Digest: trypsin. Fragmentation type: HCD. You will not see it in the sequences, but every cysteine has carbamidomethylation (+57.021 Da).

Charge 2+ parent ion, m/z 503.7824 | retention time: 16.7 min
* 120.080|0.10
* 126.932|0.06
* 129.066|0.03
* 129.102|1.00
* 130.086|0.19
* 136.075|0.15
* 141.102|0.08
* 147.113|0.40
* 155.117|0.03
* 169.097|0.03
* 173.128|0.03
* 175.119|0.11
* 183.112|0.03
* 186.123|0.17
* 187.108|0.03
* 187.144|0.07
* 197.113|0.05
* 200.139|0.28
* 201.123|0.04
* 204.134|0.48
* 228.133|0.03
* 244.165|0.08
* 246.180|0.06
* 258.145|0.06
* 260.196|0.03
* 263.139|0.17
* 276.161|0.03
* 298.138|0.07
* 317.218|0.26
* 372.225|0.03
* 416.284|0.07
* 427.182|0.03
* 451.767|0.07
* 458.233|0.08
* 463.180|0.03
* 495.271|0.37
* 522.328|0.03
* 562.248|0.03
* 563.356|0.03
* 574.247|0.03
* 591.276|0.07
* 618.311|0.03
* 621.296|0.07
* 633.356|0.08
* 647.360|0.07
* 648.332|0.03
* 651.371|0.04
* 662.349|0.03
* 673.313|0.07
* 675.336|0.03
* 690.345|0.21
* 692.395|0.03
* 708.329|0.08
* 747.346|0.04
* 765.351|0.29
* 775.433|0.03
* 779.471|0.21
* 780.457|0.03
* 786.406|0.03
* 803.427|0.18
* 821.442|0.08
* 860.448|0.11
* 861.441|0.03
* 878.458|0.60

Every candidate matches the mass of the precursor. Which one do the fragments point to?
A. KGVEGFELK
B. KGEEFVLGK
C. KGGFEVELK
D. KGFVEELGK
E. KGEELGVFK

B; KGEEFVLGK.

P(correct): 99%
What each peak is: [(120.080, "F immonium"), (129.102, "y1-H2O+"), (130.086, "y1-NH3+"), (147.113, "y1+"), (169.097, "b2-NH3+"), (186.123, "b2+"), (187.108, "y2-NH3+"), (204.134, "y2+"), (298.138, "b3-NH3+"), (317.218, "y3+"), (416.284, "y4+"), (427.182, "b4-NH3+"), (463.180, "internal GEEF"), (495.271, "p-NH3++"), (563.356, "y5+"), (574.247, "b5-NH3+"), (591.276, "b5+"), (662.349, "a6+"), (673.313, "b6-NH3+"), (690.345, "b6+"), (692.395, "y6+"), (775.433, "a7+"), (786.406, "b7-NH3+"), (803.427, "b7+"), (821.442, "y7+"), (860.448, "b8+"), (861.441, "y8-NH3+"), (878.458, "y8+")]